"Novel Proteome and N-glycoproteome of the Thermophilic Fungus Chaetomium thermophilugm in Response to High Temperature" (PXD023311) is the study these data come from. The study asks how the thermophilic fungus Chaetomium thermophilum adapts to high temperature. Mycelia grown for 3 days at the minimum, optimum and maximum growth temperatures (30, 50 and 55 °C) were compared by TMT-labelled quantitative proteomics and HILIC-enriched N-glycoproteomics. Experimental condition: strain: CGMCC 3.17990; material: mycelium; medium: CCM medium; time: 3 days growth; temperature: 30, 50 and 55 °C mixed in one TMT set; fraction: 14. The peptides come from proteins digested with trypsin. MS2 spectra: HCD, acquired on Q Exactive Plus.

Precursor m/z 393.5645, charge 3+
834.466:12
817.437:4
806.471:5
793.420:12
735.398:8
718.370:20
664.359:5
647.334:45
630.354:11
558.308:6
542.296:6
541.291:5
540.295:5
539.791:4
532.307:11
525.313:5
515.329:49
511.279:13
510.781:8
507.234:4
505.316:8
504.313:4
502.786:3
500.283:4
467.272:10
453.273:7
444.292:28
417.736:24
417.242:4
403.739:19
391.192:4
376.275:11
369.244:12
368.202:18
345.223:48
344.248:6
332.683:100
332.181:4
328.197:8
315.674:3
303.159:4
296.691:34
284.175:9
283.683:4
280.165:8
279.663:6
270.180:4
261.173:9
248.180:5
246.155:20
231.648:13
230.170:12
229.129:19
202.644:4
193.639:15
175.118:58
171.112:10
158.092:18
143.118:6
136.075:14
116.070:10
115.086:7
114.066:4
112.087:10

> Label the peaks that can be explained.
y1 +R = 175.118 | y2 +A = 246.155 | y3 +V = 345.223 | y4 +V = 444.292 | y5 +A = 515.329 | y6 +D = 630.354 | y7 +Y = 793.420 | b1^2+ +(+229.16)-R = 193.639 | b3 +YD = 664.359 | b3^2+ = 332.683 | b4 +A = 735.398 | b4^2+ = 368.202 | b5 +V = 834.466 | b5^2+ = 417.736 | b6^2+ +V = 467.272 | b7^2+ +A = 502.786 | y1-NH3 = 158.092 | y2-NH3 = 229.129 | y3-NH3 = 328.197 | b2-NH3 = 532.307 | b3-NH3 = 647.334 | b4-NH3 = 718.370 | b5-NH3 = 817.437 | a5 = 806.471 | internal-AV-CO = 143.118 | internal-AV = 171.112 | internal-AVV = 270.180 | immonium R-NH3 = 112.087 | immonium Y = 136.075 | tag ion = 230.170

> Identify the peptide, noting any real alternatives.
(+229.16)-RYDAVVAR
Reliability: 0.99
Other contenders: none found

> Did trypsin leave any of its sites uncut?
Missed cleavages: 1; C-terminal to R1.